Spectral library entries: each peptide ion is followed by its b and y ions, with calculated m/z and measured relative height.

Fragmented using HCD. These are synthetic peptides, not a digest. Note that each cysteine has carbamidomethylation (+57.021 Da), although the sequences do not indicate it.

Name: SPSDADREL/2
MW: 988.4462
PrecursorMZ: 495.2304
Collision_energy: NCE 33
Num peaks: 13
132.102 2 y(1)
185.092 28 b(2)
272.124 3 b(3)
387.151 3 b(4)
417.246 11 y(3)
429.683 2 b(8)++
451.714 45 y(8)++
458.188 1 b(5)
532.273 11 y(4)
603.310 38 y(5)
718.337 37 y(6)
805.369 100 y(7)
902.421 5 y(8)

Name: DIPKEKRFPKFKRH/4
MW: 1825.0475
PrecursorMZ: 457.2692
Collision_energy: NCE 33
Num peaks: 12
156.077 9 y(1)
229.118 5 b(2)
294.174 2 y(4)++
415.256 6 y(9)+++
440.273 2 y(3)
458.270 2 y(10)+++
500.969 10 y(11)+++
533.319 100 y(12)+++
587.341 3 y(4)
622.380 3 y(9)++
686.902 12 y(10)++
750.949 7 y(11)++

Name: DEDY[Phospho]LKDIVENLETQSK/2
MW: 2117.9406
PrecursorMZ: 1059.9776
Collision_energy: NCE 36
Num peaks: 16
147.113 32 y(1)
234.145 51 y(2)
245.077 37 b(2)
360.104 98 b(3)
362.203 16 y(3)
463.251 63 y(4)
592.294 33 y(5)
603.133 100 b(4)
705.378 15 y(6)
716.217 18 b(5)
819.421 31 y(7)
948.463 30 y(8)
959.339 61 b(7)
1047.532 14 y(9)
1171.492 9 b(9)
1275.643 17 y(11)

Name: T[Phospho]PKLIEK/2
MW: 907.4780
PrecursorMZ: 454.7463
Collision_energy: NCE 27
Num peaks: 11
147.113 31 y(1)
276.155 7 y(2)
315.713 2 y(5)++
364.239 100 y(6)++
389.239 4 y(3)
502.324 18 y(4)
520.253 3 b(4)
630.419 12 y(5)
633.337 2 b(5)
727.471 30 y(6)
762.380 12 b(6)

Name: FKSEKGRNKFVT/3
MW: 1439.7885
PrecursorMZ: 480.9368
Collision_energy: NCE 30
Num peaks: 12
120.066 27 y(1)
219.134 9 y(2)
276.171 15 b(2)
363.203 2 b(3)
474.257 19 b(8)++
538.304 14 b(9)++
539.804 4 y(9)++
583.320 100 y(10)++
647.367 36 y(11)++
661.372 21 b(11)++
821.463 3 y(7)
947.506 4 b(8)

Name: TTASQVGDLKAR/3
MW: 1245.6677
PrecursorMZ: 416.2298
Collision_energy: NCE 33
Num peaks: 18
175.119 10 y(1)
203.103 21 b(2)
244.171 20 y(4)++
246.156 18 y(2)
301.685 2 y(5)++
330.195 9 y(6)++
374.251 21 y(3)
379.730 13 y(7)++
443.759 4 y(8)++
487.275 17 y(9)++
487.335 30 y(4)
522.793 10 y(10)++
573.317 3 y(11)++
602.362 12 y(5)
659.383 100 y(6)
758.452 57 y(7)
886.510 7 y(8)
973.543 6 y(9)

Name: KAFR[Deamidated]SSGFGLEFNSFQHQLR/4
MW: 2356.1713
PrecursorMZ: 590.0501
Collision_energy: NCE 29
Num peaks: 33
175.119 8 y(1)
200.139 2 b(2)
252.650 1 b(4)++
277.164 2 y(4)++
288.203 7 y(2)
347.208 2 b(3)
414.727 4 y(6)++
416.262 11 y(3)
458.243 13 y(7)++
470.238 2 b(9)++
473.577 1 y(11)+++
515.265 22 y(8)++
526.780 2 b(10)++
553.320 22 y(4)
588.799 73 y(9)++
591.325 3 b(5)
653.320 100 y(10)++
678.357 2 b(6)
681.379 15 y(5)
709.862 22 y(11)++
735.378 24 b(7)
738.373 76 y(12)++
811.907 7 y(13)++
828.448 13 y(6)
840.418 15 y(14)++
882.447 7 b(8)
883.934 2 y(15)++
915.480 14 y(7)
927.450 2 y(16)++
939.468 23 b(9)
1029.522 13 y(8)
1052.552 5 b(10)
1176.591 6 y(9)

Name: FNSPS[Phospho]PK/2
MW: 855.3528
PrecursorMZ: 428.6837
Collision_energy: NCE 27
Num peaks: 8
147.113 43 y(1)
244.166 54 y(2)
262.119 70 b(2)
349.151 14 b(3)
411.164 29 y(3)
508.217 34 y(4)
595.249 100 y(5)
709.292 57 y(6)

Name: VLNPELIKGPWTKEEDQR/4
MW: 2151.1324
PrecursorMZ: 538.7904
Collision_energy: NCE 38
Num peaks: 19
175.119 19 y(1)
213.160 34 b(2)
303.178 100 y(2)
396.860 5 y(9)+++
402.696 8 y(6)++
418.204 10 y(3)
546.259 10 y(8)++
547.247 16 y(4)
594.786 18 y(9)++
623.297 39 y(10)++
647.334 9 y(16)+++
676.290 46 y(5)
687.344 10 y(11)++
804.385 29 y(6)
905.432 41 y(7)
913.476 8 y(15)++
1091.512 11 y(8)
1188.564 17 y(9)
1245.586 34 y(10)

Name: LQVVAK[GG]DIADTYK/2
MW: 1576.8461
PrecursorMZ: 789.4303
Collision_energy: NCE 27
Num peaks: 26
147.113 5 y(1)
242.150 100 b(2)
310.176 8 y(2)
341.218 57 b(3)
411.224 12 y(3)
440.287 14 b(4)
511.324 6 b(5)
526.251 11 y(4)
534.272 2 y(8)++
569.791 10 y(9)++
597.288 15 y(5)
619.325 9 y(10)++
668.859 26 y(11)++
710.372 10 y(6)
732.888 14 y(12)++
753.462 7 b(6)
825.399 29 y(7)
868.489 4 b(7)
981.573 5 b(8)
1052.610 4 b(9)
1067.537 35 y(8)
1138.574 76 y(9)
1167.637 3 b(10)
1237.642 70 y(10)
1268.684 2 b(11)
1336.711 51 y(11)